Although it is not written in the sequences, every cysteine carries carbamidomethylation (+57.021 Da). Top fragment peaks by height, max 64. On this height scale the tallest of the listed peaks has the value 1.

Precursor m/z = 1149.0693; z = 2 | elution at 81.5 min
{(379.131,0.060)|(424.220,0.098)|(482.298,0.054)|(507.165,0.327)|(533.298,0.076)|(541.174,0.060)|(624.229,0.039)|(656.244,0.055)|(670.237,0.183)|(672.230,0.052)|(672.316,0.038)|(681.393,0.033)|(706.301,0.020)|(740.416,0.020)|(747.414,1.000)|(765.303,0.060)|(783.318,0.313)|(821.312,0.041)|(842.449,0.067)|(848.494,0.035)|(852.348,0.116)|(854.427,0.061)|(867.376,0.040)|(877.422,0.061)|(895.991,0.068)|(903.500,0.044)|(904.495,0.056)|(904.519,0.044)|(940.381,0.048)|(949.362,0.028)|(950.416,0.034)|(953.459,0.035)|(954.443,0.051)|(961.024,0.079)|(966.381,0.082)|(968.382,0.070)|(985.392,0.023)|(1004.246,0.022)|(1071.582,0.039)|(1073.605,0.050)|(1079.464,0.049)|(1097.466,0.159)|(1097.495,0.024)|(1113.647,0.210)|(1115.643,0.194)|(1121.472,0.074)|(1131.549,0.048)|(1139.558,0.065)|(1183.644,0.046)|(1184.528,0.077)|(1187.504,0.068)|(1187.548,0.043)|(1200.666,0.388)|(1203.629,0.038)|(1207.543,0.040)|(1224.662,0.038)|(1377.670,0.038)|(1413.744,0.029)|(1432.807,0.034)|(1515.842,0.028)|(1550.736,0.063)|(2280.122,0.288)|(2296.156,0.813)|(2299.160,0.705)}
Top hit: EDDFYLSNISPLGVPFNTLR - 0.90
PTMs: none
Formula: C105H157N25O33
Error: -5.9 ppm
Explained intensity: 46%
Bonds covered: 7 of 19
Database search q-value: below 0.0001
Protein: Uncharacterized protein (Fjoh_0504, A5FMM2)
Position in protein: 361-380
Observed mass: 2296.124 Da
Order taken from the database: E1-F4, S7-I9, P11-L12, G13-V14, P15-R20
Peaks accounted for: internal FYL 424.220, b4 507.165, b5 670.237, y6 747.414, b6-18 765.303, b6 783.318, b7-18 852.348, y16(2+) 895.991, y8 903.500, y17-17(2+) 961.024, b8-18 966.381, b9-18 1079.464, b9 1097.466, y10 1113.647, y11-17 1183.644, b10 1184.528, y11 1200.666, b14 1550.736

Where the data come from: organism=Flavobacterium johnsoniae. Sample details: medium: CYE medium. Protease: trypsin. Instrument | timsTOF Pro.